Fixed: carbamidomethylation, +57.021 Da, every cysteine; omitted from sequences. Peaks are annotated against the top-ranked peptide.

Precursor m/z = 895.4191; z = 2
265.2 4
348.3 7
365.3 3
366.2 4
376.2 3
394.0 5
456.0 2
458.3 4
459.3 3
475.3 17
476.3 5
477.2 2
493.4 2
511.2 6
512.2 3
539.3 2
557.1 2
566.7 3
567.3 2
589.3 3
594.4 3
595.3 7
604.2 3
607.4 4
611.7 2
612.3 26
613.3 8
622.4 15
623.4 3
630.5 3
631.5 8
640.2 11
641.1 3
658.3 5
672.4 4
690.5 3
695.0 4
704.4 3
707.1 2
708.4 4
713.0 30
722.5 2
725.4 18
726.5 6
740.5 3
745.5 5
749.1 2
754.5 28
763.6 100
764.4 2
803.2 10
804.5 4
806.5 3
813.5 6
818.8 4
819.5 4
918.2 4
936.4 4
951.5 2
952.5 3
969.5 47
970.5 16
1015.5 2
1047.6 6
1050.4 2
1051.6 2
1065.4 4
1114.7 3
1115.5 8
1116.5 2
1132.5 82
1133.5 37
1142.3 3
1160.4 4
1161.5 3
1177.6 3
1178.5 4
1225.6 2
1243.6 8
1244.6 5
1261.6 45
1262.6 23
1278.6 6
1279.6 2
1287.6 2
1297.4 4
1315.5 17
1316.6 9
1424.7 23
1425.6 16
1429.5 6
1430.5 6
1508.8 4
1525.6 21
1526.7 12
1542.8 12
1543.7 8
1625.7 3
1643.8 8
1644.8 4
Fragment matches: 475.3 [y4] | 612.3 [y5] | 725.4 [y6] | 969.5 [y8] | 1132.5 [y9] | 1261.6 [y10] | 631.5 [y10^2] | 1424.7 [y11] | 713.0 [y11^2] | 763.6 [y12^2] | 265.2 [b2] | 366.2 [b3] | 658.3 [b5] | 936.4 [b7] | 1065.4 [b8] | 1178.5 [b9] | 1315.5 [b10] | 1429.5 [b11] | 1542.8 [b12] | 1643.8 [b13] | 458.3 [y4-17] | 594.4 [y5-18] | 595.3 [y5-17] | 708.4 [y6-17] | 951.5 [y8-18] | 952.5 [y8-17] | 1115.5 [y9-17] | 1243.6 [y10-18] | 622.4 [y10-18^2] | 754.5 [y12-18^2] | 348.3 [b3-18] | 511.2 [b4-18] | 640.2 [b5-18] | 803.2 [b6-18] | 918.2 [b7-18] | 1625.7 [b13-18] | 1525.6 [b12-17 or y12] | 476.3 [y4+i] | 613.3 [y5+i] | 641.1 [b5-18+i] | 726.5 [y6+i] | 970.5 [y8+i] | 1116.5 [y9-17+i] | 1133.5 [y9+i] | 1262.6 [y10+i] | 1316.6 [b10+i] | 1425.6 [y11+i] | 1430.5 [b11+i] | 1543.7 [b12+i] | 1644.8 [b13+i]
Rank 1: TYTYEYDELHNLTK - high, 99%
Mass error: +1.7 ppm | Backbone bonds with an ion: 12 of 13 | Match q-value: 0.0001

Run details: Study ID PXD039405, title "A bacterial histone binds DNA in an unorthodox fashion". Protease for the digest: trypsin. Fragmented using CID. Low-resolution MS/MS; allow 0.5 m/z on fragment masses.